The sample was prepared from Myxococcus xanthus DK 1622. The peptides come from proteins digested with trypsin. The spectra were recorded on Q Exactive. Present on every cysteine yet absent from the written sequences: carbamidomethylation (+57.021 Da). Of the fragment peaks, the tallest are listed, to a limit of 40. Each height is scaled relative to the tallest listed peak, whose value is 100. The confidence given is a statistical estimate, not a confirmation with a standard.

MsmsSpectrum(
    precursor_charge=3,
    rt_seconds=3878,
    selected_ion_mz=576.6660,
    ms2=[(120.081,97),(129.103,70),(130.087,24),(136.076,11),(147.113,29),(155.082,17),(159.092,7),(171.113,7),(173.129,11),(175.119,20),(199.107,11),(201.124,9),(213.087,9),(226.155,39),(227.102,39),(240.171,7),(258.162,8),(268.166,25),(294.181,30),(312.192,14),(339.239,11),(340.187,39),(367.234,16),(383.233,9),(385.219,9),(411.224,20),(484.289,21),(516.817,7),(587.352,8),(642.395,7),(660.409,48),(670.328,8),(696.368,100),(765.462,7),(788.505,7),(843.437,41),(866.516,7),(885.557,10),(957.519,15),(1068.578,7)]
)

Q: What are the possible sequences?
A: LRDVPDFPKPGIVFK (99%)

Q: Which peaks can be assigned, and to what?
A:
120.081	imm(F)
129.103	y1-H2O+
130.087	y1-NH3+
147.113	y1+
155.082	int. PG
171.113	int. GI
213.087	int. PD
226.155	int. PK
268.166	int. PGI
294.181	y2+
367.234	int. PGIV
385.219	b3+
484.289	b4+
516.817	y9++
660.409	y6+
696.368	b6+
788.505	y7+
843.437	b7+
885.557	y8+
1068.578	b9+

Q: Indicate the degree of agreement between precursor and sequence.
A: Theory gives m/z 576.6663; the error is then -0.5 ppm.

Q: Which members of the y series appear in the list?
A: y1, y2, y6, y7, y8 and y9.

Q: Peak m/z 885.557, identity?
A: Peak m/z 885.557 -> y8+: the last 8 residues (PKPGIVFK), charge 1+.

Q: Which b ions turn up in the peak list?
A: b3, b4, b6, b7 and b9.